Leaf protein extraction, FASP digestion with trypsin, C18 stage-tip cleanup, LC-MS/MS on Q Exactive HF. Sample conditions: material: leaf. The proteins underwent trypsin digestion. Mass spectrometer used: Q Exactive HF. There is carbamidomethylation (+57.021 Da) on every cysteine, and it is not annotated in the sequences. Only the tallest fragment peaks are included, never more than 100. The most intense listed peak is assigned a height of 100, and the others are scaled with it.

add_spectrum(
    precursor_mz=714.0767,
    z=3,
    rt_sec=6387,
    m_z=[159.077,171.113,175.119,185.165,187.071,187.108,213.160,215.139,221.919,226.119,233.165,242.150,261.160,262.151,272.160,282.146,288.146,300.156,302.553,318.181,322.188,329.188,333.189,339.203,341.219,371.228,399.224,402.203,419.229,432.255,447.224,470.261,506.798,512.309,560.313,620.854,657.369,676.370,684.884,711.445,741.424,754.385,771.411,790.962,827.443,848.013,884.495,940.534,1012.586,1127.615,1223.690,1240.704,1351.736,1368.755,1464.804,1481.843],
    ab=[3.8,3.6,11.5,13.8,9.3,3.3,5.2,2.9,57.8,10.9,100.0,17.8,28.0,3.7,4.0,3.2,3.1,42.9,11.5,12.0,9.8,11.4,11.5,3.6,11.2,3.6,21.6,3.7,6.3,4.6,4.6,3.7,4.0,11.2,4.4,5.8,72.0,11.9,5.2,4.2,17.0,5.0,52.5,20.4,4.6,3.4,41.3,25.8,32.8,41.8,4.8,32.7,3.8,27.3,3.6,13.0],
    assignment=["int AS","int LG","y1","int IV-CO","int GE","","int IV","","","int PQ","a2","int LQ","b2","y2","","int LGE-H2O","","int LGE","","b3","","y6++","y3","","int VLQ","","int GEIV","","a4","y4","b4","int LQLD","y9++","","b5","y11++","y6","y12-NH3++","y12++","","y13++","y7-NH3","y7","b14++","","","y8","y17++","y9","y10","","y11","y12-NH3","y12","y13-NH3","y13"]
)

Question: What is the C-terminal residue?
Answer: R = arginine.

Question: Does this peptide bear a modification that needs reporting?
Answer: No modifications to list.

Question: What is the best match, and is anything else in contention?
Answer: FLGEIVLQLDKLNPQVASR (confidence 99%)

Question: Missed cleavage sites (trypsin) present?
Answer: 1 missed, following K11.

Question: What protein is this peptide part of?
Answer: Aminopeptidase N (KK1_011902, A0A151TF15), residues 916 to 934.